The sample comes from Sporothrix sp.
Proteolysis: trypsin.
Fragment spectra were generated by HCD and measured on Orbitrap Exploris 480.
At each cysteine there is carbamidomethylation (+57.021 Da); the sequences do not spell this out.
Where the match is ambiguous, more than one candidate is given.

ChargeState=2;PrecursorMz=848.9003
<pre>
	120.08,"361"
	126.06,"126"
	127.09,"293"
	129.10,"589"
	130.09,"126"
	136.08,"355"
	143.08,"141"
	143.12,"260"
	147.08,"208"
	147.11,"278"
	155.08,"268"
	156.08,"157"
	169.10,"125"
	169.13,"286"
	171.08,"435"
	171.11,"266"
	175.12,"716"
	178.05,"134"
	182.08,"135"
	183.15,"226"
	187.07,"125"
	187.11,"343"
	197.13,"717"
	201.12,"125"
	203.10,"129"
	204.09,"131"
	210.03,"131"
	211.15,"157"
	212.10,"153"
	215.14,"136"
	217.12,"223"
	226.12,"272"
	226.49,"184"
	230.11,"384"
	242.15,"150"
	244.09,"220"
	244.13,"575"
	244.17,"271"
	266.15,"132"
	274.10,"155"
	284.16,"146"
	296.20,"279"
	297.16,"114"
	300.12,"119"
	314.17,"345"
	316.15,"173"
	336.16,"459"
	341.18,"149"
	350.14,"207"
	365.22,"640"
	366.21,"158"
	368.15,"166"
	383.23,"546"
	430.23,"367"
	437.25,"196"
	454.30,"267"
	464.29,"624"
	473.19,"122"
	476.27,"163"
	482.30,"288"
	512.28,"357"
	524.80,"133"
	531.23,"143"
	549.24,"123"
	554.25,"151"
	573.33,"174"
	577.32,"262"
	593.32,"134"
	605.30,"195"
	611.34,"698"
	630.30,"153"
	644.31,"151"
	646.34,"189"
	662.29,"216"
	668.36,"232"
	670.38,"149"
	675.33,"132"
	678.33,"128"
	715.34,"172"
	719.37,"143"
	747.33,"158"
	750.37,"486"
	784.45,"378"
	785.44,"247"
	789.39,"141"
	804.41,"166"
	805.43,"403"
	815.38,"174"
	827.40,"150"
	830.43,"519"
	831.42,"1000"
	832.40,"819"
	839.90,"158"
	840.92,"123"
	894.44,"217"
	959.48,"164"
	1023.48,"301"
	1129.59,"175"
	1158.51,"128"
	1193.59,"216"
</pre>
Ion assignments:
* 175.12 = y1 +R
* 894.44 = y7
* 1023.48 = y8 +E
* 1193.59 = y10 +GL
* 171.11 = b2 +GL
* 242.15 = b3 +A
* 959.48 = y8-CH4SO
* 1129.59 = y10-CH4SO
* 143.12 = a2
Potential peptides:
1) GLADM[+15.9949]GLETM[+15.9949]TEIQR: probable, 90%
PTMs: oxidation on M5 and oxidation on M10
Intensity explained: 10%
Observed mass: 1695.786 Da
Stretches of unproven order: G1-L2, D4-M5, G6-L7, T9-Q14